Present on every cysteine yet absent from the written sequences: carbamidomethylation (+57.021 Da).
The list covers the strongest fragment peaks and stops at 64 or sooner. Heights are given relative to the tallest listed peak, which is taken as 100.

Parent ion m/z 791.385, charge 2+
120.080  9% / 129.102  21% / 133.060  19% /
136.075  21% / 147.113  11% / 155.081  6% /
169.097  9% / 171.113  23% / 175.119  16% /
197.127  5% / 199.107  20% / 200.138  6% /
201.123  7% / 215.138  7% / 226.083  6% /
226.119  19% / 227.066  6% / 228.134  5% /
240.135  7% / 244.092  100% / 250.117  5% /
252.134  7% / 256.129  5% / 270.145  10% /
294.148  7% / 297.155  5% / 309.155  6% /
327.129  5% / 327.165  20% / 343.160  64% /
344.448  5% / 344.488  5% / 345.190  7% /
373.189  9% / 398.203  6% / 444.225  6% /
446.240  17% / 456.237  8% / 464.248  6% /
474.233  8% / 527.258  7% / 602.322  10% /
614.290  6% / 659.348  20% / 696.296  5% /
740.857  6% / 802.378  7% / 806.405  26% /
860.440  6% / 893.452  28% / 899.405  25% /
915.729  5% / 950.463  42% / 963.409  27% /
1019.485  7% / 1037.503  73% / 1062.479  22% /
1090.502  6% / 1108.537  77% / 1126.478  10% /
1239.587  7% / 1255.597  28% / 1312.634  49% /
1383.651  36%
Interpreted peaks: 120.080: F immonium, 155.081: internal GP, 169.097: internal PA, 171.113: a2, 175.119: y1, 199.107: b2, 226.119: internal PAG, 252.134: b3-H2O, 256.129: internal GPT, 270.145: b3, 309.155: b4-H2O, 327.165: b4, 373.189: internal PAGF, 444.225: internal PAGFA, 446.240: a5, 474.233: b5, 527.258: b6-H2O, 602.322: y6, 614.290: b7-H2O, 659.348: y7, 740.857: y16^2, 806.405: y8, 893.452: y9, 950.463: y10, 1019.485: y11-H2O, 1037.503: y11, 1108.537: y12, 1255.597: y13, 1312.634: y14, 1383.651: y15
Peptide call: TPAGFASGSFGPTTAGR
Probability: 0.99
Alternatives: none close
Mods: none
Theoretical neutral mass: 1580.7583 Da
Bond coverage: 12 of 16
Precursor neutral mass: 1580.755 Da
Order taken from the database: P12-G16

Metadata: Organism of origin: Mytilus edulis. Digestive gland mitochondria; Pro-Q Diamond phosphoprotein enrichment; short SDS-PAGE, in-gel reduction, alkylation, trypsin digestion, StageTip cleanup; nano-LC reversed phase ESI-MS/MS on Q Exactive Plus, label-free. Experimental condition: material: digestive gland mitochondria; extract: phosphoprotein enrichment; treatment: normoxic control. The protease here was trypsin.